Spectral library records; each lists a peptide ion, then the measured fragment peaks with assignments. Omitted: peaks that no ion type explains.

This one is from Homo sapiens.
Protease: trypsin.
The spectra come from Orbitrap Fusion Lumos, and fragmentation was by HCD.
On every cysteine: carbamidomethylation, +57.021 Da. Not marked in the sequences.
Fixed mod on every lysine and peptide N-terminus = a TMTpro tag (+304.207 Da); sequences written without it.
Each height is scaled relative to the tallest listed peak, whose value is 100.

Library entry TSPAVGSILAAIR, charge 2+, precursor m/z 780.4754
175.119 33 y1
406.262 54 b1
430.278 18 y4
465.298 21 a2
493.294 52 b2
661.383 24 b4
732.456 13 a5
760.451 23 b5
771.470 40 prec-H2O++
800.498 32 y8
817.475 15 b6
886.493 26 b7-H2O
904.507 26 b7
1017.587 24 b8
1067.656 77 y11
1130.669 16 b9
1154.688 100 y12
How sure: 99%

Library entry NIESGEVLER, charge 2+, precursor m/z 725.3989
175.119 100 y1
287.135 19 y2-NH3
400.219 16 y3-NH3
419.258 41 b1
516.314 46 y4
532.342 25 b2
661.384 36 b3
716.884 36 prec-NH3++
789.409 68 y7
805.437 17 b5
918.453 35 y8
934.480 95 b6
1031.535 32 y9
1033.547 51 b7
1146.631 17 b8
How sure: 99%

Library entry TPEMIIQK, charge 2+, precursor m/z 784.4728
227.102 6 internal PE
305.214 21 tag ion
358.143 14 internal PEM
378.267 18 a1
406.262 100 b1
451.320 45 y1
471.227 15 internal PEMI
561.368 4 y2-H2O
562.352 8 y2-NH3
579.378 42 y2
581.844 5 y7++
584.311 6 internal PEMII
604.362 4 a3
632.358 18 b3
692.463 52 y3
712.369 7 internal PEMIIQ
735.403 5 a4
763.398 29 b4
775.467 10 prec-H2O++
805.547 16 y4
848.487 7 a5
858.474 4 b5-H2O
876.482 42 b5
936.587 17 y5
989.565 35 b6
1065.629 4 y6
1117.624 17 b7
1144.674 3 y7-H2O
1145.660 4 y7-NH3
1162.682 88 y7
How sure: 99%

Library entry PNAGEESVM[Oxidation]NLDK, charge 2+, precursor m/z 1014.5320
305.214 10 tag ion
451.320 31 y1
516.311 12 b2
566.347 11 y2
587.347 11 b3
644.369 4 b4
679.431 8 y3
773.411 15 b5
793.474 7 y4
876.512 13 y5-CH4SO
902.454 14 b6
940.510 6 y5
975.581 5 y6-CH4SO
982.532 100 prec-CH4SO++
989.486 17 b7
1005.525 4 prec-H2O++
1006.021 9 prec-NH3++
1060.559 10 a8
1062.612 7 y7-CH4SO
1070.542 6 b8-H2O
1088.554 13 b8
1126.607 4 y7
1171.594 4 b9-CH4SO
1191.654 5 y8-CH4SO
1285.639 6 b10-CH4SO
1349.635 3 b10
1377.716 7 y10-CH4SO
1398.723 5 b11-CH4SO
1441.716 5 y10
1448.754 5 y11-CH4SO
1513.746 17 b12-CH4SO
1577.746 6 b12
How sure: 99%